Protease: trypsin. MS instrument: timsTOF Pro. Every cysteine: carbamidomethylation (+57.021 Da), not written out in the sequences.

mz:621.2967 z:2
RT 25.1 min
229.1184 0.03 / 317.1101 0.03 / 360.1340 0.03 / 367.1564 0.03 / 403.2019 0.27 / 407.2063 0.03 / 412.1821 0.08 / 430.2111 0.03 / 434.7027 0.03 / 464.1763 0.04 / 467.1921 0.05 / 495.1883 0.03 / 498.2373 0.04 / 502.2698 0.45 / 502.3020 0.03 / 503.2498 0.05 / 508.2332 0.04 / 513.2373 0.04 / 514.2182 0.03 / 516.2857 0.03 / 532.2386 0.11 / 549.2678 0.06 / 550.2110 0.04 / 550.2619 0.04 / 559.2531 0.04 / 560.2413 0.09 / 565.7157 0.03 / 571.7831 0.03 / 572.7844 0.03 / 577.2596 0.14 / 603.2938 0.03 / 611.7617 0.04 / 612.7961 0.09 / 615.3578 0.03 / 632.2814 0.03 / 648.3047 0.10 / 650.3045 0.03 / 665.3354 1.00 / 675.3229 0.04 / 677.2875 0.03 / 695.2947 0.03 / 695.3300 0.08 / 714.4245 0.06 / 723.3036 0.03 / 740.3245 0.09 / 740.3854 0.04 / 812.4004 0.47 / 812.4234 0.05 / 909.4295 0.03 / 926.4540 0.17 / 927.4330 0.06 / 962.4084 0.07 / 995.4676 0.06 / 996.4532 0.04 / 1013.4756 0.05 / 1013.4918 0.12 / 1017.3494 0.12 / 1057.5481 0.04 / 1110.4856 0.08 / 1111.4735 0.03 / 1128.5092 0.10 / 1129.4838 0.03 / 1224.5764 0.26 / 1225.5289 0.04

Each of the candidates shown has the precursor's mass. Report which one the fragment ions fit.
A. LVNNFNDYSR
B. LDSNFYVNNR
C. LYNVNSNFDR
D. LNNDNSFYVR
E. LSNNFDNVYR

B. Matching b and y ions: 1 for A, 10 for B, 1 for C, 1 for D and 3 for E.

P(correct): 0.99
Ion assignments:
- 403.2019: y3
- 502.2698: y4
- 665.3354: y5
- 812.4004: y6
- 926.4540: y7
- 1013.4756: y8
- 1128.5092: y9
- 229.1184: b2
- 577.2596: b5
- 740.3245: b6
- 648.3047: y5-NH3
- 909.4295: y7-NH3
- 995.4676: y8-H2O
- 996.4532: y8-NH3
- 498.2373: y8-H2O 2+
- 1110.4856: y9-H2O
- 1111.4735: y9-NH3
- 412.1821: b4-H2O
- 559.2531: b5-H2O
- 560.2413: b5-NH3
- 723.3036: b6-NH3
- 549.2678: a5
- 612.7961: precursor-NH3 2+
- 317.1101: int(DSN)
- 464.1763: int(DSNF)